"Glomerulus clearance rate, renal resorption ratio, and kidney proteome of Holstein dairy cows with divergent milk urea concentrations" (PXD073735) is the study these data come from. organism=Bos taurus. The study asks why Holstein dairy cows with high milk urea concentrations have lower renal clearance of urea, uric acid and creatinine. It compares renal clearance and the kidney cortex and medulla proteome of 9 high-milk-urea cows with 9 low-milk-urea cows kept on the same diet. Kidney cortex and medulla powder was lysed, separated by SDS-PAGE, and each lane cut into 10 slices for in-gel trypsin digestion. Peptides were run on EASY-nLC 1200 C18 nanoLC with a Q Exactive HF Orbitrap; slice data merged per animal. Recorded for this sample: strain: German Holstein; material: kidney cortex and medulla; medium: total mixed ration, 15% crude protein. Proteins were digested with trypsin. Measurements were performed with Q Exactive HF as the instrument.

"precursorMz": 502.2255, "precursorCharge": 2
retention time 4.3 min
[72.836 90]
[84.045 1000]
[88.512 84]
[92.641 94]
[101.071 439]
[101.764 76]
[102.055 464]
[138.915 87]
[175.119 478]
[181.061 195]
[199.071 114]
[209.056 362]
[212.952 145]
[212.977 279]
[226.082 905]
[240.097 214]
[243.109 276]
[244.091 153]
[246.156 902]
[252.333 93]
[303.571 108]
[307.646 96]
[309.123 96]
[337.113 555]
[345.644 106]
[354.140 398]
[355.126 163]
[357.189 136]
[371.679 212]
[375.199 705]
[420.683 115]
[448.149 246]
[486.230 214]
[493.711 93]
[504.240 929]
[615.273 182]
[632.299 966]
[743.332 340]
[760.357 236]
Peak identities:
175.119,y1
246.156,y2
375.199,y3
504.240,y4
632.299,y5
760.357,y6
244.091,b2
357.189,y3-H2O
486.230,y4-H2O
615.273,y5-NH3
307.646,y5-H2O++
743.332,y6-NH3
371.679,y6-H2O++
226.082,b2-H2O
354.140,b3-H2O
355.126,b3-NH3
102.055,a1
493.711,parent-NH3++
243.109,internal NQ
84.045,Imm-E-H2O
101.071,Imm-Q
Sequences that fit: {"ENQQEEAR": "firm"}
Mods: none
Elemental formula: C38H62N14O18
Monoisotopic mass: 1002.4367 Da
Precursor mass error: -0.2 ppm
Source protein: 4-aminobutyrate aminotransferase, mitochondrial (ABAT, Q9BGI0)
Residues whose order the peaks leave open: E1-N2